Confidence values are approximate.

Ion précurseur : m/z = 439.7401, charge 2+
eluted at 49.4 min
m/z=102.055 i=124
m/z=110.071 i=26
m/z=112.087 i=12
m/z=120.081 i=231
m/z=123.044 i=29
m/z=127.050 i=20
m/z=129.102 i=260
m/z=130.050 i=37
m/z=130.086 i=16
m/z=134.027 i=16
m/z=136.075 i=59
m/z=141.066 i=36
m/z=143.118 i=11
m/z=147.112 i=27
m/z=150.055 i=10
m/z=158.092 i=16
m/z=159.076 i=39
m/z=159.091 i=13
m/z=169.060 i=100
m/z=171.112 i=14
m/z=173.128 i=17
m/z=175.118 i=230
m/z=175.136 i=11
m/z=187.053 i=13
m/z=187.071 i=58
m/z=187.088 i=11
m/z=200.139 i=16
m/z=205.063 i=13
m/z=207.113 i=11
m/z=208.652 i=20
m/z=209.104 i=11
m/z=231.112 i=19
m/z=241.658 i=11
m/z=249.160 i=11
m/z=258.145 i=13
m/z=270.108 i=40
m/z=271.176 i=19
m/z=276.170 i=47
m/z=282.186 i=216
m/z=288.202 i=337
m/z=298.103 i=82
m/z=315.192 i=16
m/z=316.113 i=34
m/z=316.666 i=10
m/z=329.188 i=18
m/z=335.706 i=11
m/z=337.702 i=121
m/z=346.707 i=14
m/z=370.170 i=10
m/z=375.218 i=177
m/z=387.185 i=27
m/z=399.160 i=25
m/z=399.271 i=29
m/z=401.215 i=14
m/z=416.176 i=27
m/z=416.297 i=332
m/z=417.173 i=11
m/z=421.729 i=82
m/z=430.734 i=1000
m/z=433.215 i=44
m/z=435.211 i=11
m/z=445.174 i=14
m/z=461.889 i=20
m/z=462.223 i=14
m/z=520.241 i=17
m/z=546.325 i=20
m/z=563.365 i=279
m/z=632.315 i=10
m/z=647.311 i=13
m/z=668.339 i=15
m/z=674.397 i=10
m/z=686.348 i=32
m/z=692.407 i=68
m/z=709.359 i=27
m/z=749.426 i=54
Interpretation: EGEFKLR
Match confidence: 99%
Modifications: none
Formula: C39H63N11O12
Mass error: -0.1 ppm
Explained intensity: 75%
Bond coverage: 6 of 6
Measured neutral mass: 877.466 Da
Marked peaks: 102.055 a1, 112.087 Imm-R-NH3, 120.081 Imm-F, 158.092 y1-NH3, 159.076 a2, 169.060 b2-H2O, 175.118 y1, 187.071 b2, 271.176 y2-NH3, 276.170 internal FK, 282.186 y4++, 288.202 y2, 298.103 b3-H2O, 316.113 b3, 337.702 y5-H2O++, 346.707 y5++, 375.218 y6++, 399.271 y3-NH3, 416.297 y3, 430.734 prec-H2O++, 445.174 b4-H2O, 563.365 y4, 674.397 y5-H2O, 686.348 b6-H2O, 692.407 y5, 749.426 y6

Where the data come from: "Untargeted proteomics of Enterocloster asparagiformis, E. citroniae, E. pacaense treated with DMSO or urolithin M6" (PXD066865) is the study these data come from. Digestion protease: trypsin. Acquisition instrument: Orbitrap Fusion.